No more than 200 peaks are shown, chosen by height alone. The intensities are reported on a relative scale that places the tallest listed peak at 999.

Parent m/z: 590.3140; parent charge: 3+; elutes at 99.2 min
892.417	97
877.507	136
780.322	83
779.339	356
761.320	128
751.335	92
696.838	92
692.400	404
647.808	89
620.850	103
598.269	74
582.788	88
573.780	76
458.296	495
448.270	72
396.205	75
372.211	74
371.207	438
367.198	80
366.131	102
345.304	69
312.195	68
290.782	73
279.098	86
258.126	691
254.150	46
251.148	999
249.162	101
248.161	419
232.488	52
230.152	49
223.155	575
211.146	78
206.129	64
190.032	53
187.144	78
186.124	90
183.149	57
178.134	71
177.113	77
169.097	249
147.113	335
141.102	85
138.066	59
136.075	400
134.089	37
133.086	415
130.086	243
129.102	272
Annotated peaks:
147.113: y(1) +K
248.161: y(2) +T
458.296: y(4) +PL
692.400: y(6) +SF
877.507: y(7) +K[Carbamidomethyl]
620.850: y(10)++ +SYI
251.148: b(2) +HL
779.339: b(6)
892.417: b(7) +I
582.788: b(9)++ +K[Carbamidomethyl]S
129.102: y(1)-H2O
130.086: y(1)-NH3
230.152: y(2)-H2O
396.205: b(3)-H2O
598.269: b(5)-H2O
761.320: b(6)-H2O
573.780: b(9)-H2O++
647.808: b(10)-NH3++
223.155: a(2)
751.335: a(6)
183.149: int PL-CO
211.146: int PL
279.098: int YD
366.131: int YDS
136.075: imm(Y)
249.162: y(2) 13C
Peptide: HLYDSYIK[Carbamidomethyl]SFPLTK
Match confidence: 0.90
Modified residues: carbamidomethylation on K8 | Calculated mass: 1767.9196 Da | Share of listed intensity explained: 66% | Backbone bonds with an ion: 9 of 13 | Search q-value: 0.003 | Protein: Peroxisome proliferator-activated receptor gamma (PPARG, P37231) | Residues: 245-258 | Stretches of unproven order: H1-L2, Y3-D4, S5-Y6, P11-L12

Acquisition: The sample was sourced from Homo sapiens. The study examines how the aryl hydrocarbon receptor acts as substrate receptor of the CUL4B E3 ubiquitin ligase to target PPARgamma for degradation. Gel bands of PPARgamma from HEK293T cells were analysed by LC-MS/MS to map its ubiquitination sites. Experimental condition: strain: HEK293T. The proteins had been digested by trypsin. The peptides were measured on Q Exactive.